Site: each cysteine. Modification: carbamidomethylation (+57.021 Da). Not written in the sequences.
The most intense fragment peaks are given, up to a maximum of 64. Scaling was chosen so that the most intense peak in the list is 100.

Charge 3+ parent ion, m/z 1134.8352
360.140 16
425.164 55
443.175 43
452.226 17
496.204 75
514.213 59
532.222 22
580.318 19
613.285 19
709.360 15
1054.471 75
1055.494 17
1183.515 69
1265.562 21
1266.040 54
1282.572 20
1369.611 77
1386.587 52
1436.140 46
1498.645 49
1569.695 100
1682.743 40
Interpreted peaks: 1569.695 y13 | 1369.611 y11 | 1054.471 y8 | 1183.515 y9 | 514.213 b5-H2O | 1386.587 y24++ | 1498.645 y12 | 1436.140 y25++ | 443.175 b4-H2O | 532.222 b5 | 1265.562 y22++ | 1282.572 y10 | 613.285 b6-H2O | 580.318 y4 | 452.226 y3 | 360.140 b3 | 709.360 y5
Sequence: ETETAVNQSEEEASSQIAESVESEEEKYNR
How sure: probable
Could also be: none found
Mods: none | Chemical formula: C137H216N38O63 | Theoretical neutral mass: 3401.4866 Da | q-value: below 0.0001 | Source protein: Signal recognition particle receptor FtsY (ftsY, Q8CWX8) | Position in protein: 170-199 | Organism: Streptococcus mutans | Stretches of unproven order: E1-E3, T4-A5, N7-Q8, S9-I17, S23-E25, Y28-R30

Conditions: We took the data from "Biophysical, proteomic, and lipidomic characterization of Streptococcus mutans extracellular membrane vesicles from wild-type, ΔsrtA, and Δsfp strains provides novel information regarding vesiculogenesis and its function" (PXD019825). The sample material stems from Streptococcus mutans serotype C. The sample: material: cytoplasmic membrane; medium: Terleckyj defined medium; genotype: srtA deletion. Proteolysis was carried out with trypsin. Run on Q Exactive HF.